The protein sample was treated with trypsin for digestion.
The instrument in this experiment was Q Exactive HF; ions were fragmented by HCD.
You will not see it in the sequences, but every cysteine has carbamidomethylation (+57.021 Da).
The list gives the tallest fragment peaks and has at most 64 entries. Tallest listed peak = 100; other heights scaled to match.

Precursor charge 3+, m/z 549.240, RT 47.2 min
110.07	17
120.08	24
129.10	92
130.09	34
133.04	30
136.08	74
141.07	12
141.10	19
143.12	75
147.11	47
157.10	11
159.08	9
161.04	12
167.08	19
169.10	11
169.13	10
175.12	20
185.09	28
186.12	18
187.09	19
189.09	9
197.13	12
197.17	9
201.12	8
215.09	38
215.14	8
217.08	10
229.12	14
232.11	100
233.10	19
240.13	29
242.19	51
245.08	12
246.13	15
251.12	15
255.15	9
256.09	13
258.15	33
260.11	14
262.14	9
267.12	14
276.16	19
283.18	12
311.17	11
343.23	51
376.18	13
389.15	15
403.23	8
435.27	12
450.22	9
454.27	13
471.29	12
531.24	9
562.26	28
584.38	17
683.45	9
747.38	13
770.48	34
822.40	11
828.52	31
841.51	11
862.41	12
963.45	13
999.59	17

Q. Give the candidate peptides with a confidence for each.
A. {"CVEMYTDGKWNDK": "very high, 99%"}

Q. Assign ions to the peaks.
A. 147.11 -> y1, 262.14 -> y2, 376.18 -> y3, 562.26 -> y4, 747.38 -> y6, 862.41 -> y7, 963.45 -> y8, 260.11 -> b2, 389.15 -> b3, 129.10 -> y1-H2O, 130.09 -> y1-NH3, 133.04 -> a1, 232.11 -> a2, 136.08 -> immonium Y

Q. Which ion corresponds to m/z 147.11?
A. Ion y1 is the peak at m/z 147.11: the last residue (K), charge 1+.